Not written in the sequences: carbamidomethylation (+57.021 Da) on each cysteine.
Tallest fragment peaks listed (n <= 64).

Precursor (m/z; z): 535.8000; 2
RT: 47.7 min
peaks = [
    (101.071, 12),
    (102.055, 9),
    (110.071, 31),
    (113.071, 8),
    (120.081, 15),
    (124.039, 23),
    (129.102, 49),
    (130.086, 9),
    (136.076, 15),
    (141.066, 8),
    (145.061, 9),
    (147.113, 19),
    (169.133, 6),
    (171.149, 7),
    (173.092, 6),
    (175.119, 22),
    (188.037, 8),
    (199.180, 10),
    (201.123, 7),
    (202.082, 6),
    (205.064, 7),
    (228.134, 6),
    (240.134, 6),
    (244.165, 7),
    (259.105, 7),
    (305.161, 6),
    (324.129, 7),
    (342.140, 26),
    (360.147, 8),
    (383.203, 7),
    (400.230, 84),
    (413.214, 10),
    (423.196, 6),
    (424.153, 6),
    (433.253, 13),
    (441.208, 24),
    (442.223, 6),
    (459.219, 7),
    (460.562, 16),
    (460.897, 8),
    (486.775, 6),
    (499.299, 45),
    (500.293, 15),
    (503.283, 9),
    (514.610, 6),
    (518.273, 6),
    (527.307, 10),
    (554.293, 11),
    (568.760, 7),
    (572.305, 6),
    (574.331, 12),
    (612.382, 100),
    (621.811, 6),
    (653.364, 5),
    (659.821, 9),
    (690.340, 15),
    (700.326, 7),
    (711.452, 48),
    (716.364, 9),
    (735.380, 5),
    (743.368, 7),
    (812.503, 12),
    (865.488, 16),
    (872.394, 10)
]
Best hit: SGGGTVLVPAGR (confident)
Theoretical neutral mass: 1069.5880 Da | Measured neutral mass: 1069.585 Da | Residues the ladder does not order: S1-G2, P9-G11
What each peak is: 612.382 (y6) | 400.230 (y4) | 711.452 (y7) | 499.299 (y5) | 342.140 (b5-H2O) | 441.208 (b6-H2O) | 175.119 (y1) | 812.503 (y8) | 554.293 (b7-H2O) | 145.061 (b2) | 360.147 (b5) | 383.203 (y4-NH3) | 201.123 (int TV) | 459.219 (b6) | 259.105 (b4) | 572.305 (b7) | 202.082 (b3) | 653.364 (b8-H2O)

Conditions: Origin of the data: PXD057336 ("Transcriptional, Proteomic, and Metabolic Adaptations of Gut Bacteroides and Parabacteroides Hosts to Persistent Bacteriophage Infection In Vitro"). Digestion protease: trypsin. Instrument = Orbitrap Exploris 480; fragmentation = HCD.